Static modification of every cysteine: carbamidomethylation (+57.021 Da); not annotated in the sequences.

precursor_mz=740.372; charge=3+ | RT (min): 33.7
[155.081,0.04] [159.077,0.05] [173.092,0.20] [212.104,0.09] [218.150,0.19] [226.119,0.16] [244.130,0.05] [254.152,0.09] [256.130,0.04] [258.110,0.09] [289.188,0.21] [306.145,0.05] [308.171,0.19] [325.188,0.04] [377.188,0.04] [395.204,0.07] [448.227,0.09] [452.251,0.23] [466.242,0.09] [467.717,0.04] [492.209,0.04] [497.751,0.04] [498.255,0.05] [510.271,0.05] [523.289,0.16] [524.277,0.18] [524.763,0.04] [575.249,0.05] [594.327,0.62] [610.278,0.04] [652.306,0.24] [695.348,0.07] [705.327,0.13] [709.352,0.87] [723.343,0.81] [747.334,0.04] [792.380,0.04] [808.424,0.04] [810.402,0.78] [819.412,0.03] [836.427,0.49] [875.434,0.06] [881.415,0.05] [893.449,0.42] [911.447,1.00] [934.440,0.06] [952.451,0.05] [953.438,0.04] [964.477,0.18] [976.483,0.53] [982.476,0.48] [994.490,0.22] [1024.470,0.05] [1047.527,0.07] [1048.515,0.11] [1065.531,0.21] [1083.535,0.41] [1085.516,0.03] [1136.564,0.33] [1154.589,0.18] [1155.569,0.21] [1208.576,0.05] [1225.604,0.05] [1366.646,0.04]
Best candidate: IGHSAGEALGTAATATTN[Deamidated]AAYAAK (0.99)
Modified residues: deamidation on N18 | Formula: C94H151N27O35 | Calculated monoisotopic mass: 2218.0866 Da | Protein match: Uncharacterized protein (SMACR_06292, A0A8S8ZWH9) | Protein positions: 368-391 | Measured neutral mass: 2218.094 Da | Order not shown by the fragments: I1-H3, G6-E7, A23-K24
Marked peaks: 155.081 int(TA-H2O) | 159.077 int(SA) | 173.092 int(TA) | 218.150 y2 | 226.119 int(TAA-H2O) | 244.130 int(TAA) | 258.110 int(AGE) | 289.188 y3 | 306.145 int(AAY) | 308.171 b3 | 377.188 b4-H2O | 395.204 b4 | 448.227 b5-H2O | 452.251 y4 | 466.242 b5 | 497.751 b11++ | 523.289 y5 | 594.327 y6 | 652.306 b7 | 695.348 a8 | 705.327 b8-H2O | 709.352 y7 | 723.343 b8 | 792.380 y8-H2O | 810.402 y8 | 836.427 b9 | 875.434 b10-H2O | 893.449 b10 | 911.447 y9 | 964.477 y10-H2O | 976.483 b11-H2O | 982.476 y10 | 994.490 b11 | 1047.527 b12-H2O | 1065.531 b12 | 1083.535 y11 | 1136.564 b13 | 1208.576 y13-NH3 | 1225.604 y13 | 1366.646 y15-NH3

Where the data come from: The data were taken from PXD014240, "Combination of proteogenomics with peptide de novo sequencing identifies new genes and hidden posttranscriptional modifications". In terms of species, the sample is from Sordaria macrospora. Digestion: trypsin.